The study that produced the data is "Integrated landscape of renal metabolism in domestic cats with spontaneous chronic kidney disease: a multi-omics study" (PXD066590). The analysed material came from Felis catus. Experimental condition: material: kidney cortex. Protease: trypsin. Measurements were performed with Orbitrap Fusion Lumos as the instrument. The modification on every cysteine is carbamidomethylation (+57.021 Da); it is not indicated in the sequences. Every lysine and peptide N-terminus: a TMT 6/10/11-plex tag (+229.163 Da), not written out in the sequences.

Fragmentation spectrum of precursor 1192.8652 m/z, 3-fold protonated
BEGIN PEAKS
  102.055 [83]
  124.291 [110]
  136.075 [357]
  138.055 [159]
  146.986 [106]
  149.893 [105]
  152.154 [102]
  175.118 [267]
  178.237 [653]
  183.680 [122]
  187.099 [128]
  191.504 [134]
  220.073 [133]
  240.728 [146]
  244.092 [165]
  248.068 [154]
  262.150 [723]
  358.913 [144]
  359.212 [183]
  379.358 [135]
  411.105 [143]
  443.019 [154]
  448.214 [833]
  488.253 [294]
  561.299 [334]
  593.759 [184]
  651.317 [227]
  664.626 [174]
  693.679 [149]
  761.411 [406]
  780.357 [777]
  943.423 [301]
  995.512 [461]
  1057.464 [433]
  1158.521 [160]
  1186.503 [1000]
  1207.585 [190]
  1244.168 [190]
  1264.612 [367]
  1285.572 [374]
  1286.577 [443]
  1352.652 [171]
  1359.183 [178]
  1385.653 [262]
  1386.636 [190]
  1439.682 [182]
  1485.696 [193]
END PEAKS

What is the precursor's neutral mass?
Evaluating 3 × (m/z − 1.00728) gives 3575.574 Da.

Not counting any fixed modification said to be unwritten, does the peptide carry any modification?
No, nothing to report.

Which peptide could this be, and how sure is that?
EEYEYNEVVTYSCDQSSGPDAYSLIGESR
Conf.: 0.99

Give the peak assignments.
102.055 -> imm(E), 136.075 -> imm(Y), 175.118 -> y1, 220.073 -> internal SC-CO, 244.092 -> internal NE, 248.068 -> internal SC, 262.150 -> y2, 359.212 -> b1, 448.214 -> y4, 488.253 -> b2, 561.299 -> y5, 651.317 -> b3, 761.411 -> y7, 780.357 -> b4, 943.423 -> b5, 995.512 -> y9, 1057.464 -> b6, 1186.503 -> b7, 1207.585 -> y11, 1264.612 -> y12, 1285.572 -> b8, 1286.577 -> b8 isotope, 1485.696 -> b10

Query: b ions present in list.
b1, b2, b3, b4, b5, b6, b7, b8 and b10.

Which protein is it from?
Sushi domain-containing protein (LOC102899273, A0ABI7W8L8), residues 187 to 215.

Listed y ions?
y1, y2, y4, y5, y7, y9, y11 and y12.